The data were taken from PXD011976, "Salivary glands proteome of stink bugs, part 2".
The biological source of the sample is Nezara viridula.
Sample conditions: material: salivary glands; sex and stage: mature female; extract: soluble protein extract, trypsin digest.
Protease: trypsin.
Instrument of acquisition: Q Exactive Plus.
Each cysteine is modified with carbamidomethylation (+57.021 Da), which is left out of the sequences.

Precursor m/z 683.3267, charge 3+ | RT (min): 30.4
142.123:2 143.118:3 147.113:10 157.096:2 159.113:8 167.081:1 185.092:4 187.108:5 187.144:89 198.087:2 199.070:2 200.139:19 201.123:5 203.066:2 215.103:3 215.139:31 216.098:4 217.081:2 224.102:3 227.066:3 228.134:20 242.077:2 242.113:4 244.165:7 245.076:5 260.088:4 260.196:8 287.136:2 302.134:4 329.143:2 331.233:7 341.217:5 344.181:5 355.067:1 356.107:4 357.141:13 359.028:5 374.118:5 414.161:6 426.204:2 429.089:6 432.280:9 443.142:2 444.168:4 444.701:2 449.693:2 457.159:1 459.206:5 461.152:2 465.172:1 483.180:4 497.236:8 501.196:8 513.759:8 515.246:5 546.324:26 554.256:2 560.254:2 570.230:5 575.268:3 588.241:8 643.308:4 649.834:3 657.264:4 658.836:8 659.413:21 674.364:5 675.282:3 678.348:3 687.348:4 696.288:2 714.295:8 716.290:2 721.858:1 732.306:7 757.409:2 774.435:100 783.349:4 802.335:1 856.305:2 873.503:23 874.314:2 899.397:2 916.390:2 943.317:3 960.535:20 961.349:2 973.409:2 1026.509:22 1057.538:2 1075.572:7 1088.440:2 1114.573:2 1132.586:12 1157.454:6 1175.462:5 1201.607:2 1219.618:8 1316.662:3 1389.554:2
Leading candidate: TIEDESGPSGDSVDINTALK 0.99
PTMs: none | Elemental formula: C84H138N22O37 | Theoretical neutral mass: 2046.9593 Da | Mass error: -0.5 ppm | Matched intensity: 80% | Bond coverage: 18 of 19 | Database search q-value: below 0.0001 | Organism: Nezara viridula | Order not fixed by the main ion series: T1-I2
Assignments: 774.435 (y7) | 187.144 (a2) | 215.139 (b2) | 546.324 (y5) | 873.503 (y8) | 659.413 (y6) | 960.535 (y9) | 228.134 (internal IN) | 200.139 (internal IN-CO) | 357.141 (internal PSGD) | 1132.586 (y11) | 147.113 (y1) | 432.280 (y4) | 260.196 (y2) | 1219.618 (y12) | 159.113 (internal SV-CO) | 588.241 (b5) | 658.836 (y13²⁺) | 714.295 (b7-H2O) | 732.306 (b7) | 1075.572 (y10) | 331.233 (y3) | 1157.454 (b12-H2O) | 245.076 (internal ED) | 459.206 (b4) | 344.181 (b3) | 374.118 (internal EDE) | 1175.462 (b12) | 187.108 (internal SV) | 687.348 (y14²⁺) | 260.088 (internal SGD) | 216.098 (internal NT) | 185.092 (internal PS) | 657.264 (b6-H2O) | 242.113 (internal SGP) | 302.134 (internal DSV) | 356.107 (internal EDE-H2O) | 444.168 (internal PSGDS) | 649.834 (y13-H2O²⁺) | 675.282 (b6) | 227.066 (internal ED-H2O) | 1316.662 (y13) | 224.102 (internal SGP-H2O) | 215.103 (internal VD) | 678.348 (y14-H2O²⁺) | 1057.538 (y10-H2O) | 217.081 (internal ES) | 757.409 (y7-NH3) | 1114.573 (y11-H2O) | 198.087 (internal NT-H2O) | 242.077 (internal SGD-H2O) | 1389.554 (b14) | 287.136 (internal NTA) | 461.152 (internal EDES) | 916.390 (b9) | 1088.440 (b11) | 203.066 (internal DS) | 1201.607 (y12-H2O) | 329.143 (internal SGPS) | 560.254 (a5) | 973.409 (b10) | 157.096 (internal PS-CO) | 199.070 (internal ES-H2O) | 167.081 (internal PS-H2O) | 721.858 (y15-H2O²⁺)